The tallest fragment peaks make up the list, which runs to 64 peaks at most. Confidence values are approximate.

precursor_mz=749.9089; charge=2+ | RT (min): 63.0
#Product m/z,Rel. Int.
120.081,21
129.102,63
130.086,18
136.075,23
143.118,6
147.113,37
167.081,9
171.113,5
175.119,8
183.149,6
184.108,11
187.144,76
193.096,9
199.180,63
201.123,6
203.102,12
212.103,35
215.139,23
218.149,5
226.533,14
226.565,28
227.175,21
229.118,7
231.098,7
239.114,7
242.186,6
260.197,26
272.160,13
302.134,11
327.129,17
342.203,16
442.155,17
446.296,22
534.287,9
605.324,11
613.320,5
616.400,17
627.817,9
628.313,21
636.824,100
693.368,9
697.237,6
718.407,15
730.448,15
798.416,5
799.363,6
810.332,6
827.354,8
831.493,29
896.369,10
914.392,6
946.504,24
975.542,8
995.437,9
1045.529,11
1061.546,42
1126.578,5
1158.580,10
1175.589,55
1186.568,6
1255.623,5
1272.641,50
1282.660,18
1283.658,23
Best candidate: ILPNDDTNGISVLK (confident)
Mods: none | Monoisotopic mass: 1497.8039 Da | Precursor error: -0.4 ppm | Cleavages seen: 10 of 13 | Protein: PAS domain S-box/diguanylate cyclase (GGDEF) domain-containing protein (Ferpe_1131, H9UCI9) | Residues: 486-499 | Neutral mass: 1497.803 Da | Order taken from the database: G9-I10, S11-V12
Fragment matches:
147.113  y1
260.197  y2
446.296  y4
616.400  y6
730.448  y7
831.493  y8
1061.546  y10
1175.589  y11
1272.641  y12
636.824  y12(2+)
693.368  y13(2+)
227.175  b2
129.102  y1-H2O
130.086  y1-NH3
242.186  y2-H2O
1255.623  y12-NH3
627.817  y12-H2O(2+)
628.313  y12-NH3(2+)
199.180  a2
143.118  internal GI-CO
171.113  internal GI
184.108  internal PN-CO
201.123  internal IS
212.103  internal PN
327.129  internal PND
442.155  internal PNDD

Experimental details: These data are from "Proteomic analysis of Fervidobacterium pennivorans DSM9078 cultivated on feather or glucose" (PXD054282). Taxonomy: Fervidobacterium pennivorans DSM 9078. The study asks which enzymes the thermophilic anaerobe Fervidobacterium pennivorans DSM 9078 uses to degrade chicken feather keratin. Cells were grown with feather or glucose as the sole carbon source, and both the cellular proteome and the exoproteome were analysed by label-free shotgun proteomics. Conditions of this sample: strain: DSM 9078; genome: CP003260. Proteins were proteolysed with trypsin. Spectra from Orbitrap Exploris 480.